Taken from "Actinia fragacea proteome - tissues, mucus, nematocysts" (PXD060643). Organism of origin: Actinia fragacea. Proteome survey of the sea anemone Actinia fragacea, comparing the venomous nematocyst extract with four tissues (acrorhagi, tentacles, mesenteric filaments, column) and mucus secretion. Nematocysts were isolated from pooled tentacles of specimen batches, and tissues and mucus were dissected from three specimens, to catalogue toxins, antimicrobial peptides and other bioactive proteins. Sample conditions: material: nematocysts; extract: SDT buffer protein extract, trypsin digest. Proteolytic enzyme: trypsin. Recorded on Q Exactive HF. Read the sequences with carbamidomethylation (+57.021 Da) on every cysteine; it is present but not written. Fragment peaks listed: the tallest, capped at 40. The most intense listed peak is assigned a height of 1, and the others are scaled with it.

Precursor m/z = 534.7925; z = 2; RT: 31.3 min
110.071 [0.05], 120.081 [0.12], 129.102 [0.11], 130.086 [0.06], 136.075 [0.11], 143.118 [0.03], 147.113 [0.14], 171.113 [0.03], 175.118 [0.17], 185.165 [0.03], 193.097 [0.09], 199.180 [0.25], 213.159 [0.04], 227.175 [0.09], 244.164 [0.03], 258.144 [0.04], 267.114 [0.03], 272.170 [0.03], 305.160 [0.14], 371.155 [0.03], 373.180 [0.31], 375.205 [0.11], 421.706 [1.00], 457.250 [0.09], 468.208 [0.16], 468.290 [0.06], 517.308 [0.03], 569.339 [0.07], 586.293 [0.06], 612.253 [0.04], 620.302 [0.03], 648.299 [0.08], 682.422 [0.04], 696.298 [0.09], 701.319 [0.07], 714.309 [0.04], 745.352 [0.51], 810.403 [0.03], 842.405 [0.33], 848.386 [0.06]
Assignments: 147.113 y1 +K, 375.205 y3 +PM, 648.299 y6 +GSE, 745.352 y7 +P, 373.180 y7++, 842.405 y8 +P, 421.706 y8++, 227.175 b2 +LL, 129.102 y1-H2O, 130.086 y1-NH3, 199.180 a2, 371.155 int PGSE, 468.208 int PPGSE
Peptide: LLPPGSEPMK
Est. probability: 99%
Modifications: none; Formula: C48H81N11O14S; Precursor error: +1.8 ppm; Intensity explained: 66%; Backbone bonds with an ion: 5 of 9; From protein: Nascent polypeptide-associated complex subunit alpha, muscle-specific form-like isoform X1 (LOC116289450, A0A6P8H9N4); Measured neutral mass: 1067.570 Da; Order not shown by the fragments: G5-E7, P8-M9